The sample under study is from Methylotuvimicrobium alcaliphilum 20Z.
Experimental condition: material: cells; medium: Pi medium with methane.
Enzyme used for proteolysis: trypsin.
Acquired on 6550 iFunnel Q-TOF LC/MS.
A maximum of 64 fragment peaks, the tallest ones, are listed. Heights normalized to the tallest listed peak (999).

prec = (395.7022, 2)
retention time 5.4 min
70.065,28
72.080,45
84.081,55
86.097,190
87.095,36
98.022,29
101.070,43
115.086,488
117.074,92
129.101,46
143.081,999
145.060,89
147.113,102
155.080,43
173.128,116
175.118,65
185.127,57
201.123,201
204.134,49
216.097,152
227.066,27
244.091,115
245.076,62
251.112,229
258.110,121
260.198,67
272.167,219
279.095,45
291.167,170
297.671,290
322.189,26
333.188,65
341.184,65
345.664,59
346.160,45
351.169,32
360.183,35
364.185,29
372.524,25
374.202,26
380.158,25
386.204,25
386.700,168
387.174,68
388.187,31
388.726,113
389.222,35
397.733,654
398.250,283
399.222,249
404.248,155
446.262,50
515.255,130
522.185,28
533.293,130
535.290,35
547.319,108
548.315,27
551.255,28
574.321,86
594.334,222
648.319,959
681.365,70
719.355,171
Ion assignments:
| m/z | ion |
|---|---|
| 147.113 | y1 +K |
| 204.134 | y2 +G |
| 291.167 | y3 +S |
| 404.248 | y4 +L |
| 533.293 | y5 +E |
| 648.319 | y6 +D |
| 719.355 | y7 +A |
| 360.183 | y7 2+ |
| 143.081 | b2 +AA |
| 258.110 | b3 +D |
| 129.101 | y1-H2O |
| 115.086 | a2 |
| 386.700 | precursor-H2O 2+ |
| 145.060 | int. SG |
| 173.128 | int. LS-CO |
| 201.123 | int. LS |
| 227.066 | int. DE-H2O |
| 245.076 | int. DE |
| 84.081 | K-NH3 immonium |
| 86.097 | L/I immonium |
Proposed peptide: AADELSGK
Certainty: highly likely
Mods: none | Mass error: +3.8 ppm | Bond coverage: 7 of 7 | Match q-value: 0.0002 | From protein: Transketolase (tkt, G4T0K3) | Location: 574-581